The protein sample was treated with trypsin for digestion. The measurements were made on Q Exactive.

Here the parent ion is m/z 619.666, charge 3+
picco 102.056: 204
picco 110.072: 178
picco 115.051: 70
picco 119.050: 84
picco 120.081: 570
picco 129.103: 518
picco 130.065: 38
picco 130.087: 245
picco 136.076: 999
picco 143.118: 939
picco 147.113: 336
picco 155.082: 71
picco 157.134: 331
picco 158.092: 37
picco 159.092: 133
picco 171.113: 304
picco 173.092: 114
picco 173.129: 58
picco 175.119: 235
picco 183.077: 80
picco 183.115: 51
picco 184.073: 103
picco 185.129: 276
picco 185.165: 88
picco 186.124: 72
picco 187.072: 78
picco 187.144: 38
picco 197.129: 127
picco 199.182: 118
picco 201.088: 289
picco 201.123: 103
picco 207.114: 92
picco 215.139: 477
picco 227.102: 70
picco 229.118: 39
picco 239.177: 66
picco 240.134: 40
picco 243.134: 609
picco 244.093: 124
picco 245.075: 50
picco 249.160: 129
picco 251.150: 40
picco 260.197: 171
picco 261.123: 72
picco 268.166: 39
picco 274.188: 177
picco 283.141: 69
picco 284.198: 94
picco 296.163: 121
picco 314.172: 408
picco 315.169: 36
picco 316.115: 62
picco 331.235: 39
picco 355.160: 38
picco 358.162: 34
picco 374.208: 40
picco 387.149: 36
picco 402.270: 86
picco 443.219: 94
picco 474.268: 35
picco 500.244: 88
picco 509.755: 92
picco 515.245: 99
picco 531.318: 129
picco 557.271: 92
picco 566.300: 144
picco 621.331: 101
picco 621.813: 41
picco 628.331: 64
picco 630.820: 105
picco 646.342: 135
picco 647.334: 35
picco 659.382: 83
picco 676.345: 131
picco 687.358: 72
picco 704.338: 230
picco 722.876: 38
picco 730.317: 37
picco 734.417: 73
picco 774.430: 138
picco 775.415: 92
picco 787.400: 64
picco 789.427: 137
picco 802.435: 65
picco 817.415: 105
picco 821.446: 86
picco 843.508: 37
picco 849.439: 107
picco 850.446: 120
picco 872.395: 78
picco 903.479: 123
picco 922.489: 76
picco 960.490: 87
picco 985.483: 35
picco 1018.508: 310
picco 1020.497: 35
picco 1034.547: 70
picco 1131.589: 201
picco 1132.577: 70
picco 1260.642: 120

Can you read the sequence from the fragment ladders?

At charge 3+, a precursor m/z of 619.666 gives a neutral mass of 1855.976 Da.

y ladder as read from the C-terminus, with water plus a proton (19.018) as the base:
y1 147.113: +128.095 = K
y2 260.197: +113.084 = L/I
y3 331.235: +71.038 = A
y4 402.270: +71.035 = A
y5 531.318: +129.048 = E
y6 646.342: +115.024 = D
y7 774.430: +128.088 = K
y8 903.479: +129.049 = E
y9 1018.508: +115.029 = D
y10 1131.589: +113.081 = L/I
y11 1260.642: +129.053 = E
Remaining mass between the last y ion and MH+: 596.34 = a stretch that the mass alone does not identify

Beginning at a proton (1.007), read the b ions from the N-terminus:
b2 171.113: +170.106 = possibly A + V, or G + L/I (order not shown)
b3 284.198: +113.085 = L/I

Between the cleavages of b 284.198 and y 1260.642, by the precursor mass: 313.15 = a stretch that the mass alone does not identify

So far the sequence reads <170.106>L<313.15>ELDEKDEAALK, with masses in place of the unread parts. L stands for leucine or isoleucine, which have the same mass.

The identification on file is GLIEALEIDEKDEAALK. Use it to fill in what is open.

GL accounts for the 170.106 gap (calc. 170.106).
EAL accounts for the 313.15 gap (calc. 313.164).
Its calculated mass is 1855.978 Da, and the precursor gives 1855.976.

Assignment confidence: firm, 99%
Explained peaks:
a2 143.118
y1-18 129.103
internal IEA 314.172
y1 147.113
y9 1018.508
b2 171.113
y1-17 130.087
imm. E 102.056
y10 1131.589
y2 260.197
y10^2 566.300
y7 774.430
y6 646.342
y5 531.318
y8 903.479
internal IEA-18 296.163
y11 1260.642
y11^2 630.820
b3 284.198
y9^2 509.755
y4 402.270
y12^2 687.358
y14^2 787.400
y6-18 628.331
internal DEA 316.115
y11-18^2 621.813
y3 331.235
y13^2 722.876
internal DEAA 387.149
internal EID 358.162